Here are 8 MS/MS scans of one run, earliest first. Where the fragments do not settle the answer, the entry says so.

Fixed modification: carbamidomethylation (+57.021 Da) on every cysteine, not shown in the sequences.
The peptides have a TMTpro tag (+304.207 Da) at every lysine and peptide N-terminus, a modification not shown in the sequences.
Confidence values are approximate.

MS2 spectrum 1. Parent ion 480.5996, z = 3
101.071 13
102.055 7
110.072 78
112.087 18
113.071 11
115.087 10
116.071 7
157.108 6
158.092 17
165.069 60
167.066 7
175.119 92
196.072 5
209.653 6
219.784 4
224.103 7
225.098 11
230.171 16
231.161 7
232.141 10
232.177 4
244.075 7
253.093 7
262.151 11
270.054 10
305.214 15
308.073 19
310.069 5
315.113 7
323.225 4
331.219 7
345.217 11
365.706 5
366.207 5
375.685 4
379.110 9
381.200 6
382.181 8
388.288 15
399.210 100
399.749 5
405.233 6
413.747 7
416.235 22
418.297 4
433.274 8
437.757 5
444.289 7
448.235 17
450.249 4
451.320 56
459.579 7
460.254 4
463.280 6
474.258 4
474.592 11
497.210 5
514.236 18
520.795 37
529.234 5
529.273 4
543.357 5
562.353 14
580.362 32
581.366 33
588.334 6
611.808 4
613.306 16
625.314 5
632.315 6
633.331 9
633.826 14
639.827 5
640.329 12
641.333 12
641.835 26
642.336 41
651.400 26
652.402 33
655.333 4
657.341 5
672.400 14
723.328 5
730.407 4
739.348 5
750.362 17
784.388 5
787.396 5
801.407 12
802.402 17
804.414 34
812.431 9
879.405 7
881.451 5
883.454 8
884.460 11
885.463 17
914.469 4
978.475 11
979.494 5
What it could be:
  RVEHVDHSR as its M+1 isotope 0.99
Modifications: only the fixed ones
Matched intensity: 39%
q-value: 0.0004
Neutral mass: 1438.777 Da (M+1 peak)
Order taken from the database: none
Peak annotations: 102.055 -> Imm-E | 110.072 -> Imm-H | 112.087 -> Imm-R-NH3 | 157.108 -> y(1)-H2O | 158.092 -> y(1)-NH3 | 175.119 -> y(1) | 231.161 -> b(1)++ | 262.151 -> y(2) | 305.214 -> tag ion | 345.217 -> b(3)++ | 375.685 -> y(6)++ | 381.200 -> y(3)-H2O | 382.181 -> y(3)-NH3 | 399.210 -> y(3) | 405.233 -> b(4)-NH3++ | 413.747 -> b(4)++ | 463.280 -> b(5)++ | 474.258 -> precursor-H2O+++ | 474.592 -> precursor-NH3+++ | 497.210 -> y(4)-NH3 | 514.236 -> y(4) | 520.795 -> b(6)++ | 543.357 -> b(2)-NH3 | 613.306 -> y(5) | 672.400 -> b(3)-NH3 | 750.362 -> y(6) | 879.405 -> y(7) | 978.475 -> y(8)

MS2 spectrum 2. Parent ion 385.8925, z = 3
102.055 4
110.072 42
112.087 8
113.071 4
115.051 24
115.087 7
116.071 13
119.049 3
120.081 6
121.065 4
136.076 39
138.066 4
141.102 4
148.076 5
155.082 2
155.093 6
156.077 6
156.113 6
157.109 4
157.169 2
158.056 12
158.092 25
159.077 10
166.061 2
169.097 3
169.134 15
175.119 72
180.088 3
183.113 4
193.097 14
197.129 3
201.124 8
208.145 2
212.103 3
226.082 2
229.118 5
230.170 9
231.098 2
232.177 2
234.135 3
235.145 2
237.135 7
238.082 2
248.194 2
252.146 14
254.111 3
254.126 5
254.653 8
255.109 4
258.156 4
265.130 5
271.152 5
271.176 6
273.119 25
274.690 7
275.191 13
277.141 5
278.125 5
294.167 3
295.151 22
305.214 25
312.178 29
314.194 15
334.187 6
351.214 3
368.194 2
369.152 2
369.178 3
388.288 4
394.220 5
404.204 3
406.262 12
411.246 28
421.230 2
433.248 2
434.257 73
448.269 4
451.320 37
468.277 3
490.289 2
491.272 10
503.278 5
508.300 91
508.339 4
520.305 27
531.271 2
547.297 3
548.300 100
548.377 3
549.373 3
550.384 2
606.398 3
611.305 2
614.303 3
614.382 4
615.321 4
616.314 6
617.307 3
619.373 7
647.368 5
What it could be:
  ENVPVHR as its M+1 isotope 0.99
Modifications: only the fixed ones
Matched intensity: 59%
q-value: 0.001
Neutral mass: 1154.656 Da (M+1 peak)
Order taken from the database: none
Peak annotations: 102.055 -> Imm-E | 110.072 -> Imm-H | 112.087 -> Imm-R-NH3 | 157.109 -> y(1)-H2O | 158.092 -> y(1)-NH3 | 169.134 -> int(VP-CO) | 175.119 -> y(1) | 197.129 -> int(VP) | 237.135 -> int(VH) | 254.653 -> y(4)++ | 294.167 -> y(2)-H2O | 295.151 -> y(2)-NH3 | 305.214 -> tag ion | 312.178 -> y(2) | 334.187 -> int(PVH) | 394.220 -> y(3)-NH3 | 406.262 -> a(1) | 411.246 -> y(3) | 434.257 -> b(1) | 490.289 -> y(4)-H2O | 491.272 -> y(4)-NH3 | 508.300 -> y(4) | 520.305 -> a(2) | 531.271 -> b(2)-NH3 | 548.300 -> b(2) | 619.373 -> a(3) | 647.368 -> b(3)

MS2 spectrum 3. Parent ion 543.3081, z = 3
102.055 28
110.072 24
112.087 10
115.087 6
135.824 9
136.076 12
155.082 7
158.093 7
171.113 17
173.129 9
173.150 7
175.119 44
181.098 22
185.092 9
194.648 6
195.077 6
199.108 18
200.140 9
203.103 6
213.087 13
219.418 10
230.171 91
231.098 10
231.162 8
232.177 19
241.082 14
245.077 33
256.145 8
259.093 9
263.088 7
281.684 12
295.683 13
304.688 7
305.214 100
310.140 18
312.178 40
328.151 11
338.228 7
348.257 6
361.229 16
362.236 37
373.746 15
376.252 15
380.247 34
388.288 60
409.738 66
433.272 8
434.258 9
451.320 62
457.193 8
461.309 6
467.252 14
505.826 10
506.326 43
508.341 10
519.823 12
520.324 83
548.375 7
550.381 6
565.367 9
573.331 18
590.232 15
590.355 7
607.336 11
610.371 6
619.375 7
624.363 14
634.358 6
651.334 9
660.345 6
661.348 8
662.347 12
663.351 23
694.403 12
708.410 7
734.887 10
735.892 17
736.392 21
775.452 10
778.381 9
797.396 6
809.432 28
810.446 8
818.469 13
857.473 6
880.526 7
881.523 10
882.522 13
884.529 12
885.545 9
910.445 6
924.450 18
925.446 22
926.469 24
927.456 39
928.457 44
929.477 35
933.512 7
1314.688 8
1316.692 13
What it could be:
  REIDDENK as its M+1 isotope 0.90
Modifications: only the fixed ones
Matched intensity: 24%
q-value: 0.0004
Neutral mass: 1626.902 Da (M+1 peak)
Order taken from the database: none
Peak annotations: 102.055 -> Imm-E | 112.087 -> Imm-R-NH3 | 231.162 -> b(1)++ | 295.683 -> b(2)++ | 305.214 -> tag ion | 409.738 -> b(4)++ | 451.320 -> y(1) | 461.309 -> b(1) | 467.252 -> b(5)++ | 565.367 -> y(2) | 573.331 -> b(2)-NH3 | 590.355 -> b(2) | 694.403 -> y(3) | 809.432 -> y(4) | 818.469 -> b(4) | 924.450 -> y(5) | 925.446 -> y(5) 13C

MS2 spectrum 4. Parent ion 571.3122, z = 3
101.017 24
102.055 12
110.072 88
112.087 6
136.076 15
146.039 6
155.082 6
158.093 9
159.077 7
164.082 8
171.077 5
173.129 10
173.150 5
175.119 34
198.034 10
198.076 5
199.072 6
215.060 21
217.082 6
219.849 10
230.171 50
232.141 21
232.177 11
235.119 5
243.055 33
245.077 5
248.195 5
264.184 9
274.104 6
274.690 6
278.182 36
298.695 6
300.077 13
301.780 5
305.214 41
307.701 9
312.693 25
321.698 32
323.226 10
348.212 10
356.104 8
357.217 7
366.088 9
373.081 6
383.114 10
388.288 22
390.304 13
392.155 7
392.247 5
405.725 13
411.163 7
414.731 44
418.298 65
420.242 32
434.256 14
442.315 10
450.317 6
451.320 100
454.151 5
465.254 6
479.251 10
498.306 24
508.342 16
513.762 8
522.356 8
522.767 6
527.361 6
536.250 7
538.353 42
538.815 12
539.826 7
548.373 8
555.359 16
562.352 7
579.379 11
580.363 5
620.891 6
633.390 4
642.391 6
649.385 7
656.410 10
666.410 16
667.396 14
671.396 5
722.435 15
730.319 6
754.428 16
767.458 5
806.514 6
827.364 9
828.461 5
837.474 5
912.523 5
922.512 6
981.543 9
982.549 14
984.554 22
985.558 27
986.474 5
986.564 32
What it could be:
  IHSADESESK as its M+1 isotope 0.99
Modifications: only the fixed ones
Matched intensity: 43%
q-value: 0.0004
Neutral mass: 1710.915 Da (M+1 peak)
Order taken from the database: none
Peak annotations: 102.055 -> Imm-E | 110.072 -> Imm-H | 274.104 -> int(SAD) | 278.182 -> b(2)++ | 305.214 -> tag ion | 312.693 -> b(3)-H2O++ | 321.698 -> b(3)++ | 348.212 -> b(4)-H2O++ | 357.217 -> b(4)++ | 390.304 -> a(1) | 405.725 -> b(5)-H2O++ | 411.163 -> int(HSAD) | 414.731 -> b(5)++ | 418.298 -> b(1) | 451.320 -> y(1) | 479.251 -> b(6)++ | 513.762 -> b(7)-H2O++ | 522.767 -> b(7)++ | 527.361 -> a(2) | 538.353 -> y(2) | 555.359 -> b(2) | 642.391 -> b(3) | 649.385 -> y(3)-H2O | 667.396 -> y(3) | 754.428 -> y(4) | 828.461 -> b(5)

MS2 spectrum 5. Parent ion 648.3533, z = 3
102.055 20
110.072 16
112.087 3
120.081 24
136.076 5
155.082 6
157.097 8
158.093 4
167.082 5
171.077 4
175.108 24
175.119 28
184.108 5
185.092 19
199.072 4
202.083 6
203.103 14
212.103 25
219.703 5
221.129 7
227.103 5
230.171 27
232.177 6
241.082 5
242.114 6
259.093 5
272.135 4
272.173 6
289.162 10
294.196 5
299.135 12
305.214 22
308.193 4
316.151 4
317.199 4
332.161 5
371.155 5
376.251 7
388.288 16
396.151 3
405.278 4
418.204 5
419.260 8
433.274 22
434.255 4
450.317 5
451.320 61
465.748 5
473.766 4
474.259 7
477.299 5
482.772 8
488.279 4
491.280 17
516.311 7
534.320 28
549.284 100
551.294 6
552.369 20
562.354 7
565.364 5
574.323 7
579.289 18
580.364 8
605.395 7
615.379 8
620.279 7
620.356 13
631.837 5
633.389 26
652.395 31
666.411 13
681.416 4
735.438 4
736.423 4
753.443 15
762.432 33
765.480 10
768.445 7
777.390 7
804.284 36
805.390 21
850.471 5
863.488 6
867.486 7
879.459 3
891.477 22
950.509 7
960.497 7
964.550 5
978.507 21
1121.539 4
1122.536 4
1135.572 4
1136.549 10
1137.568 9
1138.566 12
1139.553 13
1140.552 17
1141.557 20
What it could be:
  QTVEESPNSNTK as its M+1 isotope 0.99
Modifications: only the fixed ones
Matched intensity: 33%
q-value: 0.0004
Neutral mass: 1942.038 Da (M+1 peak)
Order taken from the database: none
Peak annotations: 102.055 -> Imm-E | 299.135 -> int(SPN) | 305.214 -> tag ion | 405.278 -> a(1) | 433.274 -> b(1) | 451.320 -> y(1) | 473.766 -> y(6)-H2O++ | 474.259 -> y(6)-NH3++ | 482.772 -> y(6)++ | 516.311 -> b(2)-H2O | 534.320 -> b(2) | 552.369 -> y(2) | 605.395 -> a(3) | 615.379 -> b(3)-H2O | 633.389 -> b(3) | 666.411 -> y(3) | 735.438 -> y(4)-H2O | 736.423 -> y(4)-NH3 | 753.443 -> y(4) | 762.432 -> b(4) | 867.486 -> y(5) | 891.477 -> b(5) | 950.509 -> a(6) | 960.497 -> b(6)-H2O | 978.507 -> b(6)

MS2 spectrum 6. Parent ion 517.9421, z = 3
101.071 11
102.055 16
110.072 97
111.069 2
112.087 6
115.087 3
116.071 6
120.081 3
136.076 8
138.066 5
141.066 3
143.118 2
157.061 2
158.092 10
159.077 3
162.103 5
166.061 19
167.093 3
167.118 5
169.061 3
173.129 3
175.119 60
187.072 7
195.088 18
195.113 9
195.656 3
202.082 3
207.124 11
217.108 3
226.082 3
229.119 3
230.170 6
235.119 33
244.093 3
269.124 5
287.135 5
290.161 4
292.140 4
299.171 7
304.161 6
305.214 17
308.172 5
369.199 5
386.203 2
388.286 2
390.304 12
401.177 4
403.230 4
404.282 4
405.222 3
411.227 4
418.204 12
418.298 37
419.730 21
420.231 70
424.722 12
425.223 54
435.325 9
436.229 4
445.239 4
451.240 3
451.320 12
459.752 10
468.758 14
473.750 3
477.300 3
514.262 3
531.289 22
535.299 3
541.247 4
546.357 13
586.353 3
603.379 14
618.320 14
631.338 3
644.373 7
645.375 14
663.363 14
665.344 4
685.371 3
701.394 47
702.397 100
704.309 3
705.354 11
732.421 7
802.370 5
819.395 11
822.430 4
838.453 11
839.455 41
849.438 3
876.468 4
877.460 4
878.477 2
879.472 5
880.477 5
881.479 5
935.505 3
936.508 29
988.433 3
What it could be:
  LQGENSSLNER as its M+1 isotope 0.99
Modifications: only the fixed ones
Matched intensity: 26%
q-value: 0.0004
Neutral mass: 1550.804 Da (M+1 peak)
Order taken from the database: none
Peak annotations: 101.071 -> Imm-Q | 102.055 -> Imm-E | 112.087 -> Imm-R-NH3 | 158.092 -> y(1)-NH3 | 175.119 -> y(1) | 287.135 -> y(2)-NH3 | 304.161 -> y(2) | 305.214 -> tag ion | 390.304 -> a(1) | 401.177 -> y(3)-NH3 | 418.204 -> y(3) | 418.298 -> b(1) | 514.262 -> y(4)-NH3 | 531.289 -> y(4) | 546.357 -> b(2) | 586.353 -> b(3)-NH3 | 603.379 -> b(3) | 618.320 -> y(5) | 705.354 -> y(6) | 732.421 -> b(4) | 802.370 -> y(7)-NH3 | 819.395 -> y(7) | 988.433 -> y(9)-NH3

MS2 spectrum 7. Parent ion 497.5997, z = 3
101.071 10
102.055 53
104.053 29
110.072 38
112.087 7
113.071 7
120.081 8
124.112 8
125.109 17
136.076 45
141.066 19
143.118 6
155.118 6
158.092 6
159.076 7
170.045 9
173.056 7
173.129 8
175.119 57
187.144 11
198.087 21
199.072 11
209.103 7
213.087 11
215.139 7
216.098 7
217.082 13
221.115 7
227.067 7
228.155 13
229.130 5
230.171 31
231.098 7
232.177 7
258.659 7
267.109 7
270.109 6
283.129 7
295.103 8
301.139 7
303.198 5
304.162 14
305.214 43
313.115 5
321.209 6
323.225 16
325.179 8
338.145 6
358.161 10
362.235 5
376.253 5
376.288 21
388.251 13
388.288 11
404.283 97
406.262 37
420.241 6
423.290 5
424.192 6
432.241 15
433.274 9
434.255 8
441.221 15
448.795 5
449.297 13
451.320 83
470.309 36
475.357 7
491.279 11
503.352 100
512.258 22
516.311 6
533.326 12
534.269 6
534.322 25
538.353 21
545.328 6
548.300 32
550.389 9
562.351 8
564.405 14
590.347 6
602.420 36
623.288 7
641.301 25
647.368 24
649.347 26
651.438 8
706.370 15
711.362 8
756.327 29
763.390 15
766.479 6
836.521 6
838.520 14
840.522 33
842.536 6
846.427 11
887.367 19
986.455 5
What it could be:
  VVVMDEAHER as its M+2 isotope 0.99
Modifications: only the fixed ones
Matched intensity: 39%
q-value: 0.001
Neutral mass: 1489.777 Da (M+2 peak)
Order taken from the database: none
Peak annotations: 102.055 -> Imm-E | 104.053 -> Imm-M | 110.072 -> Imm-H | 112.087 -> Imm-R-NH3 | 158.092 -> y(1)-NH3 | 175.119 -> y(1) | 221.115 -> y(3)++ | 304.162 -> y(2) | 305.214 -> tag ion | 338.145 -> int(EAH) | 376.288 -> a(1) | 404.283 -> b(1) | 424.192 -> y(3)-NH3 | 441.221 -> y(3) | 475.357 -> a(2) | 503.352 -> b(2) | 512.258 -> y(4) | 602.420 -> b(3) | 623.288 -> y(5)-H2O | 641.301 -> y(5) | 756.327 -> y(6) | 887.367 -> y(7)

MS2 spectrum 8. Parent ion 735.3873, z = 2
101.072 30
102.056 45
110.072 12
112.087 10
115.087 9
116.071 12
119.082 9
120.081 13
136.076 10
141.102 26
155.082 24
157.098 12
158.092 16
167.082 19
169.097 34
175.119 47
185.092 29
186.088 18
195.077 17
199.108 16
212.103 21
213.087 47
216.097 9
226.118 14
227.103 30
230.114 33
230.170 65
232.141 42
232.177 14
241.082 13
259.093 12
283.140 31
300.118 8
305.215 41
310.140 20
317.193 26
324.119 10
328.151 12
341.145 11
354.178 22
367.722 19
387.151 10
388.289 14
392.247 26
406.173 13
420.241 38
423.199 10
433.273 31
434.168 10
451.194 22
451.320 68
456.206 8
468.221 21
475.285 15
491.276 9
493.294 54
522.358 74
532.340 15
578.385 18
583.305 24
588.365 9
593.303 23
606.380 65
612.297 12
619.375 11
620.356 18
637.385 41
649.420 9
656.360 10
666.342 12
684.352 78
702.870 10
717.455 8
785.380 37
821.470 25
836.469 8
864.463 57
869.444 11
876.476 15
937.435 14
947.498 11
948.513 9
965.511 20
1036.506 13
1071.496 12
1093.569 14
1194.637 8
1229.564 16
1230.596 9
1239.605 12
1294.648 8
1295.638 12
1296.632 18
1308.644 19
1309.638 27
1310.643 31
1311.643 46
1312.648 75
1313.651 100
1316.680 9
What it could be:
  QVSQEFEAAR as its M+1 isotope 0.70
Neutral mass: 1468.760 Da (M+1 peak)
Peak annotations: 101.072 -> Imm-Q | 102.056 -> Imm-E | 112.087 -> Imm-R-NH3 | 120.081 -> Imm-F | 158.092 -> y(1)-NH3 | 175.119 -> y(1) | 305.215 -> tag ion | 317.193 -> y(3) | 433.273 -> b(1) | 532.340 -> b(2) | 593.303 -> y(5) | 619.375 -> b(3) | 876.476 -> b(5) | 937.435 -> y(8) | 1036.506 -> y(9)

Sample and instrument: Organism: Arabidopsis thaliana. Experimental condition: material: seedlings; medium: MS solid medium. Digestion was done with trypsin. Setup: Q Exactive HF, HCD.